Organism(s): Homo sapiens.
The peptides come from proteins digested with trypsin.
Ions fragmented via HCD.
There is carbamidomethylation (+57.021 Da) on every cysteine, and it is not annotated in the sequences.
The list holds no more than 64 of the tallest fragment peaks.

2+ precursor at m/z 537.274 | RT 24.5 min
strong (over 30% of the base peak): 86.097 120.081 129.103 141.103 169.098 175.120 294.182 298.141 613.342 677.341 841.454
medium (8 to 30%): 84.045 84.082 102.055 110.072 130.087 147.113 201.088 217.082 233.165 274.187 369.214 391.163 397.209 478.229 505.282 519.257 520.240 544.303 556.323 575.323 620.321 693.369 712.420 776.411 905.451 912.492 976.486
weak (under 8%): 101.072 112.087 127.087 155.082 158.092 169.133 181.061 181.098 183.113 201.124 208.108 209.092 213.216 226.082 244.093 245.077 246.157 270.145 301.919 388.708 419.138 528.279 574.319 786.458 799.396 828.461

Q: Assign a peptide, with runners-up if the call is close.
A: PAEVGGM(ox)QLR - 99%

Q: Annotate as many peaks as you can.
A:
y1	175.120
y5	620.321
y6	677.341
y7	776.411
y7++	388.708
y8	905.451
y9	976.486
b2	169.098
b3	298.141
b4	397.209
y1-NH3	158.092
y5-CH4SO	556.323
y6-CH4SO	613.342
y8-CH4SO	841.454
y9-CH4SO	912.492
a2	141.103
a3	270.145
a4	369.214
internal AE	201.088
immonium E-H2O	84.045
immonium L/I	86.097
immonium Q	101.072
immonium E	102.055
immonium R-NH3	112.087

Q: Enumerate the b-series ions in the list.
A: b2, b3 and b4.

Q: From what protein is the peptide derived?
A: Deoxyuridine 5'-triphosphate nucleotidohydrolase, mitochondrial (DUT, P33316), residues 106 to 115.

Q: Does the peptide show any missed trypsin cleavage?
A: There are none.